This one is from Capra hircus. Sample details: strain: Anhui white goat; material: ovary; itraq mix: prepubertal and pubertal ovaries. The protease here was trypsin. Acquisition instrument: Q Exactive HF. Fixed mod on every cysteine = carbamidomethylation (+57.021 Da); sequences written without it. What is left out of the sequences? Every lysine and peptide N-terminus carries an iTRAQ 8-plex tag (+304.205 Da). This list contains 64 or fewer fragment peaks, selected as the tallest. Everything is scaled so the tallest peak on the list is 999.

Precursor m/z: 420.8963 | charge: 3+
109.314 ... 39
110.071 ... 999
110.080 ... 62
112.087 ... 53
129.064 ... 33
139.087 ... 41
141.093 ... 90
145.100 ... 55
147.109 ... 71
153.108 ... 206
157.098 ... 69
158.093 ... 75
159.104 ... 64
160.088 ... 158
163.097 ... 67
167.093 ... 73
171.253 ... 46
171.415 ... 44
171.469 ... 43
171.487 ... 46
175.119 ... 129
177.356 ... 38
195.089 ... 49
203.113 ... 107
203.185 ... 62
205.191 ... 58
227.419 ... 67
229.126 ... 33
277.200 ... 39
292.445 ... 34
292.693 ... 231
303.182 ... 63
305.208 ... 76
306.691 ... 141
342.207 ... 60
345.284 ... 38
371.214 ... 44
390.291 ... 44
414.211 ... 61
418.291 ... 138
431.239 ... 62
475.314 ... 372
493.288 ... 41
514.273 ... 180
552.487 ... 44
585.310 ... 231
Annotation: [(175.119, "y1 +R"), (303.182, "y3 +GA"), (431.239, "y4 +Q"), (418.291, "b1 +L"), (475.314, "b2 +G"), (306.691, "b3++ +H"), (342.207, "b4++ +A"), (158.093, "y1-NH3"), (229.126, "y2-NH3"), (414.211, "y4-NH3"), (514.273, "y5-CH4SO"), (585.310, "y6-CH4SO"), (167.093, "int. GH-CO"), (195.089, "int. GH"), (110.071, "Imm-H"), (112.087, "Imm-R-NH3")]
Peptide call: LGHAM[Oxidation]QGAR
Confidence: firm, 99%
Formula: C45[13C]7H89N18[15N]O15S
Calculated mass: 1259.6711 Da
Cleavages seen: 7 of 8
Neutral mass: 1259.667 Da